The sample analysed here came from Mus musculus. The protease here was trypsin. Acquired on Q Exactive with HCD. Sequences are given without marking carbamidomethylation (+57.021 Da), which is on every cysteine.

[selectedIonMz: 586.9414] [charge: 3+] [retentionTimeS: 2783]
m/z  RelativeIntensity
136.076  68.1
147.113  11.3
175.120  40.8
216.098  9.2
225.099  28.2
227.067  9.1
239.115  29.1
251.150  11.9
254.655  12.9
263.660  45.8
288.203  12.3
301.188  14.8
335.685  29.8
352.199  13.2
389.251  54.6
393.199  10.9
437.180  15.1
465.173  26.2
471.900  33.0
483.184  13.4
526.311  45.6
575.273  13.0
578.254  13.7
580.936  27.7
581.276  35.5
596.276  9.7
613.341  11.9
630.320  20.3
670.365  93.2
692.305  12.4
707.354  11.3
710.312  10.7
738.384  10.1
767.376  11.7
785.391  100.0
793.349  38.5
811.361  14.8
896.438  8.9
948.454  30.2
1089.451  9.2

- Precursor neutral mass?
  M = (m/z − 1.00728) × 3 = 1757.802 Da.

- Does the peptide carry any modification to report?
  No modification to report.

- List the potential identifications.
  EDTHLNTYDGSHTLR
Match confidence: 99%

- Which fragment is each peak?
  y7 785.391; y6 670.365; imm Y 136.076; y3 389.251; y4 2+ 263.660; y4 526.311; y1 175.120; b7-H2O 793.349; precursor-H2O 3+ iso1 581.276; y12 3+ 471.900; y8 948.454; y6 2+ 335.685; int. TH 239.115; int. SH 225.099; precursor-H2O 3+ 580.936; b4-H2O 465.173; b7 811.361; b5-H2O 578.254; b4 483.184; int. THL 352.199; y4-H2O 2+ 254.655; b6-H2O 692.305; y2 288.203; y5 613.341; int. HL 251.150; y7-H2O 767.376; y12 2+ 707.354; y7 2+ 393.199; b6 710.312; b5 596.276; int. NT 216.098; b9 1089.451; b2-H2O 227.067